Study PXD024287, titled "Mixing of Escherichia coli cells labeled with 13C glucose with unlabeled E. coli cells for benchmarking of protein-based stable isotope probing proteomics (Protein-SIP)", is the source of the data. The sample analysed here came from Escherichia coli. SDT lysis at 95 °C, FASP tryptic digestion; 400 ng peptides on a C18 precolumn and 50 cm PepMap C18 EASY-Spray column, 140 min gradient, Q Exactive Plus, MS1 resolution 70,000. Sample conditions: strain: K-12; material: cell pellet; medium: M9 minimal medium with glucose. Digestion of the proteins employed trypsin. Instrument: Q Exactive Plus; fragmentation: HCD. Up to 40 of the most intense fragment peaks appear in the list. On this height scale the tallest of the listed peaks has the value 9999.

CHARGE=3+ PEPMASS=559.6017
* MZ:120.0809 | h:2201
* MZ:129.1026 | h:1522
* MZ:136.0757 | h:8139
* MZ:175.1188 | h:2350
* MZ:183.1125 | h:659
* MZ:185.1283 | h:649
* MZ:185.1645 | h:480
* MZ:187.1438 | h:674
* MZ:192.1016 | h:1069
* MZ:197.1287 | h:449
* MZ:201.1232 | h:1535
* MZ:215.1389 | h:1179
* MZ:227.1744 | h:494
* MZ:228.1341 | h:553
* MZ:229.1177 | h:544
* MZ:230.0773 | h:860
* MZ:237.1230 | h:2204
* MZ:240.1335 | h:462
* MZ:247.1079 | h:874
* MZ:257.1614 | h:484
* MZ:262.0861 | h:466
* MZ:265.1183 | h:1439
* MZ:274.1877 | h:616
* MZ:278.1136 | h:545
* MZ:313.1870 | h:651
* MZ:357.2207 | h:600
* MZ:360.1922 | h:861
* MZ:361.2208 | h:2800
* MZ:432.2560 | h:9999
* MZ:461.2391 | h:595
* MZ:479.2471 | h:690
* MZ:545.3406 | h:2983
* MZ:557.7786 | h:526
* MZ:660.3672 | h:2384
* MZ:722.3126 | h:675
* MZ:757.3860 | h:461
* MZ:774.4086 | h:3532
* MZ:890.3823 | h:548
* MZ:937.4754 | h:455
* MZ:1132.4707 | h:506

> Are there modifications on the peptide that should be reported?
Yes. Modification list: carbamidomethylation on C5.

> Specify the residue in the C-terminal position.
Arginine, symbol R.

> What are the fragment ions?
{"136.0757": "Imm-Y", "175.1188": "y1", "185.1283": "internal LA", "187.1438": "internal TL-CO", "197.1287": "internal TL-H2O", "201.1232": "internal DL-CO", "215.1389": "internal TL", "229.1177": "internal DL", "230.0773": "internal ND", "237.1230": "a2", "247.1079": "b2-H2O", "257.1614": "y2-NH3", "262.0861": "internal TC[Carbamidomethyl]", "265.1183": "b2", "274.1877": "y2", "278.1136": "internal YN", "360.1922": "b3-H2O", "361.2208": "y3", "432.2560": "y4", "461.2391": "b4-H2O", "479.2471": "b4", "545.3406": "y5", "660.3672": "y6", "722.3126": "b6-H2O", "757.3860": "y7-NH3", "774.4086": "y7", "937.4754": "y8", "1132.4707": "b9"}

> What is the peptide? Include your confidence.
- YTLTC[Carbamidomethyl]TYNDLASVR - secure

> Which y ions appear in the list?
y1, y2, y3, y4, y5, y6, y7 and y8.

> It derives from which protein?
Glutamate-1-semialdehyde 2,1-aminomutase (hemL, P23893), residues 175 to 188.